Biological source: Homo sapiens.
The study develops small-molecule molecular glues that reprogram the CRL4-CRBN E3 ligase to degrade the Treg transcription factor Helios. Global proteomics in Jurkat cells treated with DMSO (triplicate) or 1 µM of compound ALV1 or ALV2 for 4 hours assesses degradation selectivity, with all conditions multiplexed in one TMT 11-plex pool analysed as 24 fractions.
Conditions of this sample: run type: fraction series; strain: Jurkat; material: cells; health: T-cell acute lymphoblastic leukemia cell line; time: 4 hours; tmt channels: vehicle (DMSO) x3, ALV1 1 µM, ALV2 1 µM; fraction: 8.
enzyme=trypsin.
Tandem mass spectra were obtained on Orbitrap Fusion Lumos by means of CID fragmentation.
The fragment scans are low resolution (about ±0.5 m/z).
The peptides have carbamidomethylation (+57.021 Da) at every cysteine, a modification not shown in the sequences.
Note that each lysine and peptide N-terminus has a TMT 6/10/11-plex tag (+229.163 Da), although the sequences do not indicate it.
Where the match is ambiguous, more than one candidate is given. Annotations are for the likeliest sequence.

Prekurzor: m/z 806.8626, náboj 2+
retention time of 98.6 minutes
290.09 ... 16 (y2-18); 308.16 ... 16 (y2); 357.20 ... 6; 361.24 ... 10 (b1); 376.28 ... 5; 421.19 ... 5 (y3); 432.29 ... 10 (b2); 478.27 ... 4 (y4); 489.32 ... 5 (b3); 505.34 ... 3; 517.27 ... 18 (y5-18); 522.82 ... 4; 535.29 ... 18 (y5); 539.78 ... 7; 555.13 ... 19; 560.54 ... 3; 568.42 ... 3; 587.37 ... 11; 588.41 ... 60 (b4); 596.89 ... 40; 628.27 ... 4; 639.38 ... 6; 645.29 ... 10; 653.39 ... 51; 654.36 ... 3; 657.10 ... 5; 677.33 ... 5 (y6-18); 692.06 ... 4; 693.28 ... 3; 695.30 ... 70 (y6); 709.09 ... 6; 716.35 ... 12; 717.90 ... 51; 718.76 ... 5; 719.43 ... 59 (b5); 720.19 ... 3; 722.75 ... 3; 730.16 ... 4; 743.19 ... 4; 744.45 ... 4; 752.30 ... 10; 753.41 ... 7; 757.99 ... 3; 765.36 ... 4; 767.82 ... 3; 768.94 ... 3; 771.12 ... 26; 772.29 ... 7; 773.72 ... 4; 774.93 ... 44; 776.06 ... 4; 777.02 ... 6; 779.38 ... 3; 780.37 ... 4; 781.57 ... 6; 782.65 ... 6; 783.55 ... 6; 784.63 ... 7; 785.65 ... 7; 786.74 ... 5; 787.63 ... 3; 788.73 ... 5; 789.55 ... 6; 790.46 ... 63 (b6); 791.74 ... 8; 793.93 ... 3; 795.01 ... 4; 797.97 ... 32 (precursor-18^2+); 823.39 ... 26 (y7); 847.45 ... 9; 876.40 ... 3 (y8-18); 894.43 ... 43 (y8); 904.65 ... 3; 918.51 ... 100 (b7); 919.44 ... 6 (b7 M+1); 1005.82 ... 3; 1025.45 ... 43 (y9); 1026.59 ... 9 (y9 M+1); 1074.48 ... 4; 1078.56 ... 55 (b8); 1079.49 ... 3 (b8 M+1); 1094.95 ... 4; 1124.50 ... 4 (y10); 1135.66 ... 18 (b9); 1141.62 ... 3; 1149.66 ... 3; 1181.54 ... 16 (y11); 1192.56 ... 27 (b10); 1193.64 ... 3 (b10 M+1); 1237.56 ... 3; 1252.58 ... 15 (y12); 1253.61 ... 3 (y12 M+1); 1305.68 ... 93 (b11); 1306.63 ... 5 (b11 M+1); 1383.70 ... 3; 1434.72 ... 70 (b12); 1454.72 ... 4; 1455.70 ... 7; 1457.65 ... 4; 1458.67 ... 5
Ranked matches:
#1 MAGVMAQCGGLEC (high)
Mods: only the fixed ones
Molecular formula: C61[13C]4H110N17[15N]O21S4
Theoretical neutral mass: 1611.7080 Da
Precursor mass error: +1.6 ppm
Cleavages seen: 12 of 12
From protein: E3 ubiquitin-protein ligase UBR4 (UBR4, Q5T4S7)
Position in protein: 4475-4487
Protein's organism: Homo sapiens
Precursor neutral mass: 1611.711 Da
Specificity: one end was not made by the enzyme